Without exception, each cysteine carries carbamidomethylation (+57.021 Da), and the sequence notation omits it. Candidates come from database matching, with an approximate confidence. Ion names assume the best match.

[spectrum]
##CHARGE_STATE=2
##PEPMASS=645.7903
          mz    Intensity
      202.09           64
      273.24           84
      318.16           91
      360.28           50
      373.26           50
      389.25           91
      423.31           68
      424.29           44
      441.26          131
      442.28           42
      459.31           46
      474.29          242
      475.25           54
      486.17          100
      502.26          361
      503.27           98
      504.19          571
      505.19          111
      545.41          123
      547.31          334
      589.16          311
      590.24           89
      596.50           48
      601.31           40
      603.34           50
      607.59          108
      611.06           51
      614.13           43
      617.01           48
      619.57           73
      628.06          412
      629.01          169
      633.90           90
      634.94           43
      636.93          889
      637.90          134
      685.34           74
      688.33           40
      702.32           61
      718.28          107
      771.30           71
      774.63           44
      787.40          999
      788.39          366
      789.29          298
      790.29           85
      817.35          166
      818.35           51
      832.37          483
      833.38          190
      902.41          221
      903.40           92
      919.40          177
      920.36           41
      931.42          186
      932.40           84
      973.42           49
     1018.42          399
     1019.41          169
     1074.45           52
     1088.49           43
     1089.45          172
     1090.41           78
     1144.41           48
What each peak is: 474.29 = y4, 589.16 = y5 +D, 718.28 = y6 +E, 832.37 = y7 +N, 931.42 = y8 +V, 1018.42 = y9 +S, 1089.45 = y10 +A, 545.41 = y10++, 202.09 = b2 +NS, 273.24 = b3 +A, 459.31 = b5 +SV, 702.32 = b7 +NE, 817.35 = b8 +D, 1144.41 = b11 +PTE, 441.26 = b5-H2O, 685.34 = b7-NH3, 636.93 = prec-H2O++, 475.25 = y4 isotope, 590.24 = y5 isotope, 818.35 = b8 isotope, 833.38 = y7 isotope, 932.40 = y8 isotope, 1019.41 = y9 isotope, 1090.41 = y10 isotope
Leading candidate: NSASVNEDPTEK (90%)
Mods: none
Chemical formula: C51H83N15O24
Precursor mass error: -5.8 ppm
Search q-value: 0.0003
Order taken from the database: N1-S2, P9-E11

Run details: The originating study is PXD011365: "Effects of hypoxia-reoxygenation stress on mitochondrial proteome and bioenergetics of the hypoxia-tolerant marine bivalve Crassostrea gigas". Sample origin: Magallana gigas. Experimental condition: material: gill mitochondria; extract: phosphoprotein-enriched mitochondrial proteins. Peptides were produced with trypsin as the protease. Fragments were measured at unit resolution, so match them within 0.5 m/z.